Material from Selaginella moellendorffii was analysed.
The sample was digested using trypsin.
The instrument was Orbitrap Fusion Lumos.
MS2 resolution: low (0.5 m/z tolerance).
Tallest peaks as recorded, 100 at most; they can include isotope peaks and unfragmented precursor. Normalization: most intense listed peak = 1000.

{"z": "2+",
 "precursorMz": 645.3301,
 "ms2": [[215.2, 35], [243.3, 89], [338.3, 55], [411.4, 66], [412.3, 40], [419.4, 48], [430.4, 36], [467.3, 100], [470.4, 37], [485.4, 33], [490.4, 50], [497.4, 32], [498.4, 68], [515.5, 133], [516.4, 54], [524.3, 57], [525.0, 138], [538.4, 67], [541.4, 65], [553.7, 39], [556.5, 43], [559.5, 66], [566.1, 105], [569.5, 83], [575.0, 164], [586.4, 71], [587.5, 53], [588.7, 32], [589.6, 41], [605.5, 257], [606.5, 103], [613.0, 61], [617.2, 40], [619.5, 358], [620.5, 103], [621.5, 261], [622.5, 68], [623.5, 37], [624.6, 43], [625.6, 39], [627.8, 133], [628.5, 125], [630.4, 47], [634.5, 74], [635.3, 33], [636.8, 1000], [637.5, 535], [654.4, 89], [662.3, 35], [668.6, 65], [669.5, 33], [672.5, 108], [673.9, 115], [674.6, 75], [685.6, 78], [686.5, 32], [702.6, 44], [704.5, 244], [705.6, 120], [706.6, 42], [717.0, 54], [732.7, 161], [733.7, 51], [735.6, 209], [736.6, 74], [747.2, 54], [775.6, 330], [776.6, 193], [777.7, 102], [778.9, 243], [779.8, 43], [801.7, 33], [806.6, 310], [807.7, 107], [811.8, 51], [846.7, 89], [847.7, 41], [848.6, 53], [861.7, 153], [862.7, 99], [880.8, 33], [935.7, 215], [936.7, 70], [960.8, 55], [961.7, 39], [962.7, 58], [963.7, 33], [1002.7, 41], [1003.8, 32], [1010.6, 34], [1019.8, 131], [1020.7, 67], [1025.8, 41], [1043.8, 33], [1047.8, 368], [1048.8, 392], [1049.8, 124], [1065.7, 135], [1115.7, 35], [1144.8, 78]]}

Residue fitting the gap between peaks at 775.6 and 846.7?
Peak-to-peak difference 71.1; matches alanine (A), residue mass 71.0.

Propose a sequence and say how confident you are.
IESNAAVDAMLR
Match confidence: 0.99

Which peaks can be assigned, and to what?
m/z 243.3: b2
m/z 419.4: y3
m/z 490.4: y4
m/z 497.4: b5-H2O
m/z 498.4: b5-NH3
m/z 515.5: b5
m/z 516.4: b5 iso1
m/z 569.5: b6-NH3
m/z 586.4: b6
m/z 605.5: y5
m/z 606.5: y5 iso1
m/z 685.6: b7
m/z 704.5: y6
m/z 705.6: y6 iso1
m/z 775.6: y7
m/z 776.6: y7 iso1
m/z 846.7: y8
m/z 847.7: y8 iso1
m/z 1002.7: b10
m/z 1003.8: b10 iso1
m/z 1047.8: y10
m/z 1115.7: b11

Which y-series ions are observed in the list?
y3, y4, y5, y6, y7, y8 and y10.

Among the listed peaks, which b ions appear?
b2, b5, b6, b7, b10 and b11.

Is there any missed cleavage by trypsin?
No site was missed.

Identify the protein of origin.
NADP-dependent oxidoreductase domain-containing protein (SELMODRAFT_92083, D8RFK5), residues 61 to 72 (not unique: other genes encoding it, 1).